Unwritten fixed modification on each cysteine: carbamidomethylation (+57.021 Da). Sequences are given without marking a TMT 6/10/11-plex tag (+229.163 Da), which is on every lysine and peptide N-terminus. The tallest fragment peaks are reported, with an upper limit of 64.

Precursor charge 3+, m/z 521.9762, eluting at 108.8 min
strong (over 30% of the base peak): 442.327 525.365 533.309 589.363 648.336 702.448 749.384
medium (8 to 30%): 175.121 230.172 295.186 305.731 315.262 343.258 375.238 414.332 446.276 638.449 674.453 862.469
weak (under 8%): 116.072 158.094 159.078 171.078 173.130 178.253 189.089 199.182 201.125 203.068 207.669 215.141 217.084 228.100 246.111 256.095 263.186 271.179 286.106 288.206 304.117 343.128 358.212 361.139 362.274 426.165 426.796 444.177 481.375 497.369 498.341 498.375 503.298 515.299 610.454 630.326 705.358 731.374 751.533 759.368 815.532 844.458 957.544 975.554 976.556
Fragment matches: 175.121 is y(1) | 288.206 is y(2) | 375.238 is y(3) | 446.276 is y(4) | 533.309 is y(5) | 648.336 is y(6) | 749.384 is y(7) | 862.469 is y(8) | 975.554 is y(9) | 343.258 is b(1) | 442.327 is b(2) | 589.363 is b(3) | 702.448 is b(4) | 815.532 is b(5) | 158.094 is y(1)-NH3 | 271.179 is y(2)-NH3 | 358.212 is y(3)-NH3 | 515.299 is y(5)-H2O | 630.326 is y(6)-H2O | 731.374 is y(7)-H2O | 844.458 is y(8)-H2O | 957.544 is y(9)-H2O | 525.365 is b(3)-CH4SO | 638.449 is b(4)-CH4SO | 751.533 is b(5)-CH4SO | 315.262 is a(1) | 414.332 is a(2) | 674.453 is a(4) | 159.078 is int SA | 173.130 is int SI-CO | 189.089 is int TD-CO | 201.125 is int SI | 203.068 is int DS | 215.141 is int LT | 217.084 is int TD | 228.100 is int SAS-H2O | 246.111 is int SAS | 286.106 is int TDS-H2O | 304.117 is int TDS | 361.139 is int DSAS | 230.172 is cleaved tag | 976.556 is y(9) isotope
Peptide call: LVM[+15.9949]LLTDSASIR
Probability: 0.99
Modifications: oxidation on M3; Precursor error: +10.4 ppm; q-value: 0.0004; Protein match: Lysine--tRNA ligase (lysS, B8FZE8); Location: 463-474; Observed mass: 1562.907 Da; Residues the ladder does not order: none

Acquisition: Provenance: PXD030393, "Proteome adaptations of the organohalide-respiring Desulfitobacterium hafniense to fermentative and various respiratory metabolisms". Organism: Desulfitobacterium hafniense DCB-2. Sample conditions: strain: DCB-2; material: cells; extract: OFF-Gel peptide fraction; fraction: 06. Cleaved with trypsin. MS instrument: Orbitrap Fusion Lumos | fragmentation: HCD.